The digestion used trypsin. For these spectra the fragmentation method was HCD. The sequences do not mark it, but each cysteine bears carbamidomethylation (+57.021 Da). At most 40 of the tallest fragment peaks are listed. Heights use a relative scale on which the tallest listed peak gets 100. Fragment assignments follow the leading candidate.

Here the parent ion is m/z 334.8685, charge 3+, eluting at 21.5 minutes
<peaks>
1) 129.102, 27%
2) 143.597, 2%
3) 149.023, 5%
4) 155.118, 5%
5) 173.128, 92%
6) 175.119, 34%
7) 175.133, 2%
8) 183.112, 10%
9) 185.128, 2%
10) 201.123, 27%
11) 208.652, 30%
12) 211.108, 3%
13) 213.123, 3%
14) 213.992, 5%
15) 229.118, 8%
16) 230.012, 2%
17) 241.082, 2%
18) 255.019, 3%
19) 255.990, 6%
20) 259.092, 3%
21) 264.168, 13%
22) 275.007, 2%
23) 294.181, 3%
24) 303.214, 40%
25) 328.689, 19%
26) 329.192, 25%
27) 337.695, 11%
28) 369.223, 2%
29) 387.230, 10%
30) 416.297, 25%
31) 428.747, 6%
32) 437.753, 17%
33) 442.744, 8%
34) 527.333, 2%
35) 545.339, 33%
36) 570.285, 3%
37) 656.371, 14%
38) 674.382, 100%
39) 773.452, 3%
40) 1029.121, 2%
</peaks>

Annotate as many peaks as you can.
y2-NH3(2+) at 143.60; internal TV-CO at 173.13; y1 at 175.12; internal TV-H2O at 183.11; internal TV at 201.12; y3(2+) at 208.65; internal VE-H2O at 211.11; b2-NH3 at 213.12; internal VE at 229.12; internal EE-H2O at 241.08; internal EE at 259.09; y4-H2O(2+) at 264.17; y2 at 303.21; y5-H2O(2+) at 328.69; parent-NH3(3+) at 329.19; y5(2+) at 337.70; y6(2+) at 387.23; y3 at 416.30; y7-H2O(2+) at 428.75; y7(2+) at 437.75; y4-H2O at 527.33; y4 at 545.34; y5-H2O at 656.37; y5 at 674.38; y6 at 773.45

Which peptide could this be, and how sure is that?
KTVEEIKR (0.99)

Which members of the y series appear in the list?
y1, y2, y3, y4, y5, y6 and y7.

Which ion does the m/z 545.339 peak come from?
The signal at m/z 545.339 corresponds to y4, namely the last 4 residues (EIKR), charge 1+.

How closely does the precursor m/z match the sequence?
m/z (calc) = 334.8696; error = -3.3 ppm.

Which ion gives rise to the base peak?
m/z 674.382, ion y5, the last 5 residues (EEIKR), charge 1+.